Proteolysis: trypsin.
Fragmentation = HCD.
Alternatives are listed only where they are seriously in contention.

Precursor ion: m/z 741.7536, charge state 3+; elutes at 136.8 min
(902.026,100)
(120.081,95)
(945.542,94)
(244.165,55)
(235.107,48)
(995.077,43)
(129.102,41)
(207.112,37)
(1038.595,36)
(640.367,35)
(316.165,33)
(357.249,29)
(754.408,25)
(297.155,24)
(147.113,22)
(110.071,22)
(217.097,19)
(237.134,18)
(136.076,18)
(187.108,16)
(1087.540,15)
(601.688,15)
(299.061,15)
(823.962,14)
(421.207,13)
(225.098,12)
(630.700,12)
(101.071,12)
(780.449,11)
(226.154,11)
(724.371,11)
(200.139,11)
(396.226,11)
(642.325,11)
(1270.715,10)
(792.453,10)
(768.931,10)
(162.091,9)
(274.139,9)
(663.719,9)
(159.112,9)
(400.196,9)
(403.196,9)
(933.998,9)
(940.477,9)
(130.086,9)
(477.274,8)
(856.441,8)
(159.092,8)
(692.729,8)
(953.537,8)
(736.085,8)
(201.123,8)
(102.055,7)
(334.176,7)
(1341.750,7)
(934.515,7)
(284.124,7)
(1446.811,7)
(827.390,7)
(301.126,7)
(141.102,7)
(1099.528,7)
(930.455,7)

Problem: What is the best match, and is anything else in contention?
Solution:
- FSVSPVVRVAVEAKNPADLPK, probability 99%

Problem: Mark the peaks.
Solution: imm. E (102.055), imm. F (120.081), y1-H2O (129.102), y1-NH3 (130.086), y1 (147.113), int(SV-CO) (159.112), int(SV) (187.108), int(AK) (200.139), a2 (207.112), b2-H2O (217.097), y2-H2O (226.154), b2 (235.107), y2 (244.165), int(SVS) (274.139), int(PAD) (284.124), b3-H2O (316.165), b3 (334.176), y3 (357.249), b4-H2O (403.196), b4 (421.207), y9^2 (477.274), y18^3 (630.700), y6 (640.367), y19^3 (663.719), y20^3 (692.729), p-NH3^3 (736.085), y7 (754.408), b15^2 (792.453), y17^2 (902.026), b18^2 (933.998), y18^2 (945.542), y9 (953.537), y19^2 (995.077), y20^2 (1038.595), b12 (1270.715), b13 (1341.750)